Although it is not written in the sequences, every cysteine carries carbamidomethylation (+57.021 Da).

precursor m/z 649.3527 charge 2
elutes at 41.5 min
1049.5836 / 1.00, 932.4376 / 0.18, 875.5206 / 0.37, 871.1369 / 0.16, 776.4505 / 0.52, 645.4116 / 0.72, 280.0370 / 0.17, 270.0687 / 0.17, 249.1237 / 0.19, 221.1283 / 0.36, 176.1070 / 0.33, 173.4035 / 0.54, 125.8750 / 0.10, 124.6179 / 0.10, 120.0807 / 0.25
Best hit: FTSSVMPFLLR, probability 90%
Mods: none | Calculated mass: 1296.6900 Da | Mass error: +0.6 ppm | From protein: Acrylyl-CoA reductase AcuI (acuI, A0A0D8FSF4) | Residues: 254-264 | Specificity: one end was not made by the enzyme
Annotation: 645.41 is y5, 776.45 is y6, 875.52 is y7, 1049.58 is y9, 249.12 is b2, 221.13 is a2, 120.08 is imm(F)

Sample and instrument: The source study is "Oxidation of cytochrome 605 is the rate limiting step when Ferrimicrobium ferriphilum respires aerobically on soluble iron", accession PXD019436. The sample is from Ferrimicrobium acidiphilum DSM 19497. Conditions of this sample: strain: DSM 19497; material: cells. Protein cleavage by trypsin. Spectra from Orbitrap Fusion, fragmentation method HCD.